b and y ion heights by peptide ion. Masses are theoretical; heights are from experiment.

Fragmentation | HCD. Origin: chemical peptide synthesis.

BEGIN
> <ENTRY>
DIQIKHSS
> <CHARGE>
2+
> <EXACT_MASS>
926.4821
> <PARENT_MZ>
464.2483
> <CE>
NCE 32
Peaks
106.0499	0.06 <y1>
193.0819	0.34 <y2>
229.1183	0.45 <b2>
330.1408	1.00 <y3>
350.1928	0.20 <y6²⁺>
357.1768	0.31 <b3>
368.2110	0.10 <b6²⁺>
406.7349	0.12 <y7²⁺>
411.7271	0.19 <b7²⁺>
458.2358	0.53 <y4>
571.3198	0.54 <y5>
699.3784	0.50 <y6>
END

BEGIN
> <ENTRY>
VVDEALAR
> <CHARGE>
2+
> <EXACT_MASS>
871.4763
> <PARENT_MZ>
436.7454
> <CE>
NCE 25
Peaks
175.1190	0.03 <y1>
199.1441	0.22 <b2>
246.1561	0.02 <y2>
314.1711	0.04 <b3>
359.2401	0.04 <y3>
387.2112	0.02 <y7²⁺>
430.2773	0.09 <y4>
559.3198	0.11 <y5>
674.3468	1.00 <y6>
773.4152	0.13 <y7>
END

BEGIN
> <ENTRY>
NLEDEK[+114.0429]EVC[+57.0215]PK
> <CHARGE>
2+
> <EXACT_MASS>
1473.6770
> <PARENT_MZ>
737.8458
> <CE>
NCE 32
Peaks
147.1128	0.13 <y1>
228.1343	0.68 <b2>
244.1656	0.89 <y2>
357.1768	0.30 <b3>
404.1962	1.00 <y3>
437.7262	0.06 <y6²⁺>
472.2038	0.08 <b4>
502.2475	0.04 <y7²⁺>
503.2646	0.41 <y4>
559.7610	0.07 <y8²⁺>
601.2464	0.04 <b5>
616.2666	0.07 <b9²⁺>
624.2823	0.12 <y9²⁺>
632.3073	0.62 <y5>
680.8243	0.28 <y10²⁺>
843.3843	0.04 <b6>
874.4451	0.34 <y6>
972.4269	0.04 <b7>
1003.4877	0.31 <y7>
1071.4952	0.04 <b8>
1118.5146	0.83 <y8>
1231.5260	0.03 <b9>
1247.5573	0.88 <y9>
1360.6414	0.02 <y10>
END

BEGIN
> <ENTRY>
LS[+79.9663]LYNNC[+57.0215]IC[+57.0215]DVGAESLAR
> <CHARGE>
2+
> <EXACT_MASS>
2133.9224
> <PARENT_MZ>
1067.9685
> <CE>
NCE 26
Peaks
175.1190	0.11 <y1>
246.1561	0.17 <y2>
281.0897	0.02 <b2>
359.2401	0.08 <y3>
394.1738	0.03 <b3>
446.2722	0.25 <y4>
557.2371	0.05 <b4>
575.3148	0.18 <y5>
646.3519	0.13 <y6>
671.2800	0.05 <b5>
703.3734	1.00 <y7>
732.8322	0.03 <y13²⁺>
785.3229	0.04 <b6>
789.8536	0.05 <y14²⁺>
802.4418	0.26 <y8>
871.3853	0.10 <y15²⁺>
917.4687	0.31 <y9>
927.9273	0.05 <y16²⁺>
1058.4376	0.02 <b8>
1077.4994	0.85 <y10>
1190.5834	0.34 <y11>
1350.6140	0.20 <y12>
1464.6570	0.17 <y13>
1578.7000	0.13 <y14>
1741.7632	0.03 <y15>
END

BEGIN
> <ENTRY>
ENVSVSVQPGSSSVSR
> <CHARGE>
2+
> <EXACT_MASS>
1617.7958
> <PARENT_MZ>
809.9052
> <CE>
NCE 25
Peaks
175.1190	0.02 <y1>
244.0928	0.13 <b2>
262.1510	0.03 <y2>
343.1612	0.11 <b3>
430.1932	0.08 <b4>
529.2617	0.08 <b5>
535.2834	0.03 <y5>
616.2937	0.04 <b6>
679.3369	0.10 <y7>
688.3624	0.02 <y14²⁺>
715.3621	0.04 <b7>
776.3897	1.00 <y8>
843.4207	0.07 <b8>
904.4483	0.49 <y9>
1003.5167	0.19 <y10>
1090.5487	0.74 <y11>
1189.6172	0.14 <y12>
1276.6492	0.24 <y13>
1375.7175	0.03 <y14>
END

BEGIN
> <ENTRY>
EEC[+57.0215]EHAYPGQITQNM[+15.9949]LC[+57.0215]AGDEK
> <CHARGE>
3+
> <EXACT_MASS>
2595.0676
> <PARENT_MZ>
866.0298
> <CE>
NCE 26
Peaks
147.1128	0.08 <y1>
259.0925	0.03 <b2>
276.1554	0.18 <y2>
391.1823	0.07 <y3>
448.2038	0.28 <y4>
470.1992	0.02 <y8²⁺>
508.6925	0.02 <b8²⁺>
519.2409	0.30 <y5>
527.2206	0.05 <y9²⁺>
537.2033	0.03 <b9²⁺>
591.2499	0.13 <y10²⁺>
601.2325	0.40 <b10²⁺>
641.7737	0.25 <y11²⁺>
657.7746	0.15 <b11²⁺>
679.2715	0.42 <y6>
685.2246	0.05 <b5>
698.3158	0.06 <y12²⁺>
708.2985	0.16 <b12²⁺>
756.2617	0.23 <b6>
762.3451	0.02 <y13²⁺>
792.3557	0.35 <y7>
829.3492	0.07 <b14²⁺>
839.3822	0.41 <y15²⁺>
902.8669	0.13 <b15²⁺>
919.3251	1.00 <b7>
939.3911	0.15 <y8>
959.4089	0.03 <b16²⁺>
1016.3778	0.04 <b8>
1039.4242	0.03 <b17²⁺>
1053.4340	0.54 <y9>
1073.3993	0.14 <b9>
1181.4926	0.27 <y10>
1201.4579	0.51 <b10>
1282.5402	0.45 <y11>
1314.5419	0.25 <b11>
1395.6243	0.08 <y12>
1415.5896	0.07 <b12>
1543.6482	0.05 <b13>
END

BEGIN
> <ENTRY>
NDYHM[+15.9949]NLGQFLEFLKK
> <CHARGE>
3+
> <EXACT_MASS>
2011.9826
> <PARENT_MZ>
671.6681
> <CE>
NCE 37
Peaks
147.1128	0.52 <y1>
230.0771	0.40 <b2>
275.2078	1.00 <y2>
339.1210	0.03 <b5²⁺>
388.2918	0.42 <y3>
389.2471	0.14 <y6²⁺>
393.1405	0.11 <b3>
396.1425	0.25 <b6²⁺>
452.6845	0.10 <b7²⁺>
462.7813	0.05 <y7²⁺>
481.1953	0.12 <b8²⁺>
530.1994	0.41 <b4>
535.3602	0.80 <y4>
545.2245	0.04 <b9²⁺>
555.3213	0.04 <y9²⁺>
618.7587	0.06 <b10²⁺>
664.4028	0.79 <y5>
675.3008	0.11 <b11²⁺>
677.2348	0.40 <b5>
777.4869	0.80 <y6>
791.2777	0.87 <b6>
904.3618	0.23 <b7>
924.5553	0.71 <y7>
961.3832	0.33 <b8>
1052.6139	0.12 <y8>
1089.4418	0.23 <b9>
1109.6354	0.33 <y9>
1222.7194	0.03 <y10>
1336.7623	0.05 <y11>
END

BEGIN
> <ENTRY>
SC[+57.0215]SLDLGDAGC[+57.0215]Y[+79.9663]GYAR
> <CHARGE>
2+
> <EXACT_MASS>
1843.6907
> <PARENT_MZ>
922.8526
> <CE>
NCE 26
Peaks
175.1190	0.07 <y1>
248.0699	0.20 <b2>
335.1020	0.17 <b3>
448.1860	0.04 <b4>
466.2408	0.04 <y4>
563.2130	0.15 <b5>
676.2971	0.07 <b6>
869.3011	0.05 <y6>
926.3226	0.43 <y7>
997.3597	0.35 <y8>
1112.3867	0.20 <y9>
1169.4082	1.00 <y10>
1282.4922	0.33 <y11>
1397.5192	0.27 <y12>
1597.6353	0.06 <y14>
END

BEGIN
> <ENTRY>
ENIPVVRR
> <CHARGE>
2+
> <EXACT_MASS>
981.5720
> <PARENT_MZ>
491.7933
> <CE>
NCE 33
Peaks
175.1190	0.50 <y1>
244.0928	1.00 <b2>
313.7085	0.63 <y5²⁺>
331.2201	0.03 <y2>
357.1768	0.07 <b3>
370.2505	0.15 <y6²⁺>
427.2720	0.21 <y7²⁺>
430.2885	0.05 <y3>
529.3569	0.05 <y4>
626.4097	0.84 <y5>
739.4937	0.05 <y6>
808.4676	0.12 <b7>
END

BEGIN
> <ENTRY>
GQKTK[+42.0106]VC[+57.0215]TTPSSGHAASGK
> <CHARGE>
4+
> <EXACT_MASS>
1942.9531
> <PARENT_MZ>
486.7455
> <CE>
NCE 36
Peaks
147.1128	0.21 <y1>
186.0873	0.06 <b2>
204.1343	0.19 <y2>
291.1663	0.21 <y3>
293.1714	0.10 <b5²⁺>
300.1508	0.18 <y10³⁺>
362.2034	0.12 <y4>
401.1961	0.25 <y9²⁺>
415.2299	0.07 <b4>
433.2405	0.36 <y5>
449.7225	1.00 <y10²⁺>
500.2463	0.09 <y11²⁺>
570.2994	0.09 <y6>
585.3355	0.36 <b5>
627.3209	0.09 <y7>
684.4039	0.11 <b6>
714.3529	0.31 <y8>
801.3849	0.56 <y9>
898.4377	0.69 <y10>
899.4310	0.34 <b18²⁺>
END

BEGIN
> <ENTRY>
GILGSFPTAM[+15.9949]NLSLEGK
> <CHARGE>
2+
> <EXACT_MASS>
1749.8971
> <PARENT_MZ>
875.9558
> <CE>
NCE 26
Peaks
147.1128	0.01 <y1>
171.1128	0.06 <b2>
204.1343	0.09 <y2>
284.1969	0.06 <b3>
333.1768	0.06 <y3>
341.2183	0.05 <b4>
428.2504	0.07 <b5>
446.2609	0.04 <y4>
533.2930	0.09 <y5>
540.2737	0.05 <y10²⁺>
575.3188	0.11 <b6>
588.8001	0.33 <y11²⁺>
646.3770	0.02 <y6>
662.3343	0.17 <y12²⁺>
705.8503	0.01 <y13²⁺>
734.3610	0.05 <y14²⁺>
760.4199	0.05 <y7>
790.9031	0.14 <y15²⁺>
844.4564	0.03 <b9>
907.4553	0.07 <y8>
978.4924	0.05 <y9>
1079.5402	0.06 <y10>
1176.5929	1.00 <y11>
1218.6188	0.01 <b12>
1323.6613	0.11 <y12>
1410.6934	0.04 <y13>
1467.7148	0.07 <y14>
END